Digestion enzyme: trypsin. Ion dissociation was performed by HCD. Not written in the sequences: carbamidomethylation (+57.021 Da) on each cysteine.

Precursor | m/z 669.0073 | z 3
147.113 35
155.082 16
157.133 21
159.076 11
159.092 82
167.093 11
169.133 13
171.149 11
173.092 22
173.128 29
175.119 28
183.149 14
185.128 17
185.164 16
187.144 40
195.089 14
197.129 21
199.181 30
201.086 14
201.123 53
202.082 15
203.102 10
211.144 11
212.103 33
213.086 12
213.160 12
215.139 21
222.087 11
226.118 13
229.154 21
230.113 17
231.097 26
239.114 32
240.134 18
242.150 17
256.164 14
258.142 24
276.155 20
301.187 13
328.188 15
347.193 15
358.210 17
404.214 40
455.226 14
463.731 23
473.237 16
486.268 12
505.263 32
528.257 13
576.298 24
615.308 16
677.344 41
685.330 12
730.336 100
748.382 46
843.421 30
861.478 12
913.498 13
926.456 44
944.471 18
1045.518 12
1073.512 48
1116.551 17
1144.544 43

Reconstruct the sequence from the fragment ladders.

Taking the precursor at m/z 669.0073 with its charge of 3+, we get a neutral mass of 2004.000 Da.

y series read C-terminus first; origin at water plus a proton (19.018):
y1 147.113: +128.095 = K
y2 276.155: +129.042 = E
y3 347.193: +71.038 = A
y4 404.214: +57.021 = G
y5 505.263: +101.049 = T
y6 576.298: +71.035 = A
y7 677.344: +101.046 = T
y8 748.382: +71.038 = A
Last y ion to MH+: 1256.63 = an unresolved gap

b series | from N-terminus | start H+ (1.007):
b ion 486.268: +485.261 = an unresolved gap
b ion 615.308: +129.040 = E
b ion 730.336: +115.028 = D
b ion 843.421: +113.085 = L/I
b ion 944.471: +101.050 = T
b ion 1073.512: +129.041 = E
b ion 1144.544: +71.032 = A

Across the two ladders, b 1144.544 to the complement of y 748.382: 113.09 = L/I

Putting the steps together: <gap 485.261>EDLTEALATATGAEK. This is not a full sequence. L = Leu or Ile.

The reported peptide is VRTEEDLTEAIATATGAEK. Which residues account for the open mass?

Gap 485.261 -> VRTE (485.260)
Peptide mass: 2004.001 Da (calculated).

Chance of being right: 99%
Annotated peaks:
ion	m/z
y1 +K	147.113
y2 +E	276.155
y3 +A	347.193
y4 +G	404.214
y5 +T	505.263
y6 +A	576.298
y7 +T	677.344
y8 +A	748.382
b4	486.268
b5 +E	615.308
b6 +D	730.336
b7 +L	843.421
b8 +T	944.471
b9 +E	1073.512
b10 +A	1144.544
y2-18	258.142
b8-18	926.456
b8-18^2+	463.731
b9-18^2+	528.257
a9	1045.518
a10	1116.551
int. AT-18	155.082
int. AI-28	157.133
int. TG	159.076
int. AT	173.092
int. AI	185.128
int. LT-28	187.144
int. LT-18	197.129
int. EA	201.086
int. TE-28	203.102
int. ATG-18	212.103
int. TE-18	213.086
int. LT	215.139
int. ATG	230.113
int. TE	231.097
int. AIA	256.164